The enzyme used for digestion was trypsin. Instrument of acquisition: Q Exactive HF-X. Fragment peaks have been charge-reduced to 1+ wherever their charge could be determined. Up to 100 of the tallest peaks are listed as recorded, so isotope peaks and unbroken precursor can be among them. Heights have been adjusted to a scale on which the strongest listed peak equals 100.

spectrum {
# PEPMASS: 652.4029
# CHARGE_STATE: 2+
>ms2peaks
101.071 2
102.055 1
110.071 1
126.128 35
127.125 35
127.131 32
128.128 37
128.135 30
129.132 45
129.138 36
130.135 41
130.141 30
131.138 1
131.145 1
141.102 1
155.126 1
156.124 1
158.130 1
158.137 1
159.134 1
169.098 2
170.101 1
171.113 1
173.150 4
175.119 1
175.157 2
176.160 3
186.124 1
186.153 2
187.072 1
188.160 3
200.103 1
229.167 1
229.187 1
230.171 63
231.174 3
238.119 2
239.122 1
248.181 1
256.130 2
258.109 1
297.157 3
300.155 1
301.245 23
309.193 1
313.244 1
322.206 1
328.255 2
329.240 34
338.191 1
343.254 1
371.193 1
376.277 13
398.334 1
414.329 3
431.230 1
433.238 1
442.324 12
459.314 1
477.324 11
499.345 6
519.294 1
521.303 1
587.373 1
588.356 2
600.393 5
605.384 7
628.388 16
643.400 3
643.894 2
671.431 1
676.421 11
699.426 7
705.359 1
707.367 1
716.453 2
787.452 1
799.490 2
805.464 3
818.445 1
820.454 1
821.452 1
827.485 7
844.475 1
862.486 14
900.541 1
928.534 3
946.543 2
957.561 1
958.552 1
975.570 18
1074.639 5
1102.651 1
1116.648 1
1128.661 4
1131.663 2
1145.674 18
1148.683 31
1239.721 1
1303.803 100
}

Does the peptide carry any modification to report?
Affirmative: a TMT 6/10/11-plex tag on the N-terminus and a TMT 6/10/11-plex tag on K8.

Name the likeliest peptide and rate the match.
(tmt)-VLGEAQTK(tmt)
Conf.: 0.99

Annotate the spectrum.
prec = 1303.803; tag ion = 230.171; reporter = 129.132; reporter = 130.135; reporter = 128.128; reporter = 129.138; reporter = 126.128; reporter = 127.125; b1 = 329.240; reporter = 127.131; reporter = 128.135; reporter = 130.141; a1 = 301.245; y7 = 975.570; b4 = 628.388; y6 = 862.486; y1 = 376.277; b2 = 442.324; y2 = 477.324; y4 = 676.421; b5 = 699.426; b6 = 827.485; y3 = 605.384; b3 = 499.345; a4 = 600.393; y5 = 805.464; prec-18^2+ = 643.400; tag ion iso1 = 231.174; b7 = 928.534; a2 = 414.329; y3-17 = 588.356; a6 = 799.490; Imm-Q = 101.071; int(GEA) = 258.109; a5 = 671.431; reporter = 131.138; int(LGE) = 300.155; int(LGEA) = 371.193; reporter = 131.145; y7-18 = 957.561; int(LG) = 171.113; int(GE) = 187.072; y5-18 = 787.452; a7 = 900.541; int(AQ) = 200.103; y3-18 = 587.373; y6-18 = 844.475; Imm-E = 102.055; y2-18 = 459.314

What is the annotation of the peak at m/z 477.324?
The peak at m/z 477.324 is y2: the last 2 residues (TK), charge 1+.

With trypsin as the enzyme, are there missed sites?
Zero.